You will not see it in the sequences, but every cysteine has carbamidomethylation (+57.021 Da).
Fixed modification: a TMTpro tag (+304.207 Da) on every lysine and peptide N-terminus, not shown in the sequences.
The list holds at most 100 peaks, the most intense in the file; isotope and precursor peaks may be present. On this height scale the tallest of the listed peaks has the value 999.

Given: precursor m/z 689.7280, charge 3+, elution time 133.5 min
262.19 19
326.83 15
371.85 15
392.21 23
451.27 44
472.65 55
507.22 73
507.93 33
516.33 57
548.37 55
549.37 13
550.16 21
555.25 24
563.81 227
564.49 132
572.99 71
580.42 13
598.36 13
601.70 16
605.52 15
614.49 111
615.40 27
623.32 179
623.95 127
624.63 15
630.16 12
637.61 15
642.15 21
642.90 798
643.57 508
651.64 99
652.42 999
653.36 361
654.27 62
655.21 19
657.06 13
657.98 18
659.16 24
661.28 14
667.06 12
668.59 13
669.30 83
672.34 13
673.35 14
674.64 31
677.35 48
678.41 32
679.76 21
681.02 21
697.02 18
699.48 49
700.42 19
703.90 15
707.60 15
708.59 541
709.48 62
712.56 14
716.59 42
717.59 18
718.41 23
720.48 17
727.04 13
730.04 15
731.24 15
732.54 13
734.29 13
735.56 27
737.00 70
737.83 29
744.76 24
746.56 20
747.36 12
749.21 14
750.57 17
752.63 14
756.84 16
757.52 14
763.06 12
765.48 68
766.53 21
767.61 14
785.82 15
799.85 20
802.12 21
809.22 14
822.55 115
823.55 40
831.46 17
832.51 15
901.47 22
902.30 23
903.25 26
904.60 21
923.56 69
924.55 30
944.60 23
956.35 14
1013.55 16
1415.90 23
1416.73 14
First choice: SPAGVDLSLTGLPPPVSR, confident, 99%
Modified residues: only the fixed ones
Molecular formula: C86[13C]7H156N22[15N]2O28
Backbone bonds with an ion: 8 of 17
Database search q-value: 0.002
Source protein: Centrosomal protein of 131 kDa (CEP131, Q9UPN4)
Position in protein: 14-31
Species: Homo sapiens
Neutral mass: 2066.162 Da
Residues the ladder does not order: P2-V5, D6-L7, S8-L9, P14-R18
Ions assigned: 392.21 = b1, 555.25 = y5, 563.81 = b9-H2O++, 572.99 = b9++, 614.49 = b10-H2O++, 623.32 = b10++, 642.90 = b11-H2O++, 651.64 = b11++, 652.42 = y6, 653.36 = y6 isotope, 708.59 = b12++, 716.59 = b5, 717.59 = b5 isotope, 765.48 = y7, 766.53 = y7 isotope, 822.55 = y8, 823.55 = y8 isotope, 923.56 = y9, 924.55 = y9 isotope, 944.60 = b7, 1415.90 = b12, 1416.73 = b12 isotope

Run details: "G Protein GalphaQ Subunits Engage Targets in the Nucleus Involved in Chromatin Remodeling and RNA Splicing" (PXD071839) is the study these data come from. Organism of origin: Homo sapiens. Biotin labeling (500 µM, 1 h), streptavidin pulldown, on-bead trypsin digestion, TMT10plex labeling, high-pH reversed-phase fractionation into 8 fractions; nano-LC C18 on Orbitrap Fusion with multinotch SPS-MS3; Proteome Discoverer 2.4. Sample details: strain: HEK293A; material: cells; extract: streptavidin pulldown of biotinylated proteins; multiplexed conditions: Galphaq(Q209L)-TurboID, Galphaq(wild type)-TurboID, TurboID-CaaX control. Digested with trypsin. The mass spectrometer used was Orbitrap Fusion, with CID as the fragmentation method. Fragment masses are of low resolution, good to about 0.5 m/z.